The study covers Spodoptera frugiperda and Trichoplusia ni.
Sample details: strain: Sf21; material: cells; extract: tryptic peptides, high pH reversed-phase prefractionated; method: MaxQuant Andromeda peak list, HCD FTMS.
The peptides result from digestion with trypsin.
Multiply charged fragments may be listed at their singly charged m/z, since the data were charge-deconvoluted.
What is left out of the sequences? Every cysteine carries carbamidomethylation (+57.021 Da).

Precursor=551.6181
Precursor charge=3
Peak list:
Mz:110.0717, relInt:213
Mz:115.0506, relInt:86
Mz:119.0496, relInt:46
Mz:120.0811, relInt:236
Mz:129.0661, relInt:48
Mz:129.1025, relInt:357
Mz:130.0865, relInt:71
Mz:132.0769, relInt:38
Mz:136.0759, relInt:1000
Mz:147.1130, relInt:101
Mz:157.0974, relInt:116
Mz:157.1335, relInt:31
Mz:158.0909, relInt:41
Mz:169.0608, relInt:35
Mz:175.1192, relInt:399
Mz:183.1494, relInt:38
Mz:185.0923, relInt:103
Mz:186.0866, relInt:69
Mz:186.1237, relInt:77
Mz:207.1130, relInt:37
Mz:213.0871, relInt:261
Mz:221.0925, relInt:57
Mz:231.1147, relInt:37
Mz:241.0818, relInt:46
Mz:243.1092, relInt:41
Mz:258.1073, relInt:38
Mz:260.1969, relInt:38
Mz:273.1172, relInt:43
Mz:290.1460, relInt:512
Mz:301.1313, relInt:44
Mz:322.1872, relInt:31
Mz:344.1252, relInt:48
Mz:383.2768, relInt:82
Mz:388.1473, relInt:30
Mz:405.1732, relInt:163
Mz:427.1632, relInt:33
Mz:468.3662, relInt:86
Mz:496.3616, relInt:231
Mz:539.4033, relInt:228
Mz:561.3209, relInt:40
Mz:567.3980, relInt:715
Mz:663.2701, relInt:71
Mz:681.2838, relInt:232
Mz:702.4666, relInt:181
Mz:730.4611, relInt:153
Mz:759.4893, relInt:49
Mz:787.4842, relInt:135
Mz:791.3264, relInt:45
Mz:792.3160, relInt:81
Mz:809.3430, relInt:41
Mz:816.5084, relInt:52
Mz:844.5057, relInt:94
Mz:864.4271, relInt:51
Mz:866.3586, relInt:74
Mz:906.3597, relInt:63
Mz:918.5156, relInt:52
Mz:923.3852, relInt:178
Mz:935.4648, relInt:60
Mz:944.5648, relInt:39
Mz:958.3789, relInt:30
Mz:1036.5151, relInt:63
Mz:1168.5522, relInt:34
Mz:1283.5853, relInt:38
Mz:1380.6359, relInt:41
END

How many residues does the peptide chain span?
The peptide has 14 residues.

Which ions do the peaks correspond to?
int. GG: 115.05
Imm-F: 120.08
Imm-Y: 136.08
y1-NH3: 158.09
y1: 175.12
int. GQ: 186.09
int. YG: 221.09
int. GGQ: 243.11
int. QE: 258.11
y2-NH3: 273.12
y2: 290.15
b3: 383.28
y3-NH3: 388.15
y3: 405.17
a4: 468.37
b4: 496.36
a5: 539.40
b5: 567.40
y5-H2O: 663.27
y5: 681.28
a6: 702.47
b6: 730.46
a7: 759.49
b7: 787.48
y6-H2O: 791.33
y6-NH3: 792.32
y6: 809.34
a8: 816.51
b8: 844.51
y7: 866.36
y8-NH3: 906.36
y8: 923.39

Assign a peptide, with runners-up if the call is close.
1) RLLLAYGGQEFDDR (prob. 99%)

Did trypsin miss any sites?
Missed cleavage count: 1; located after R1.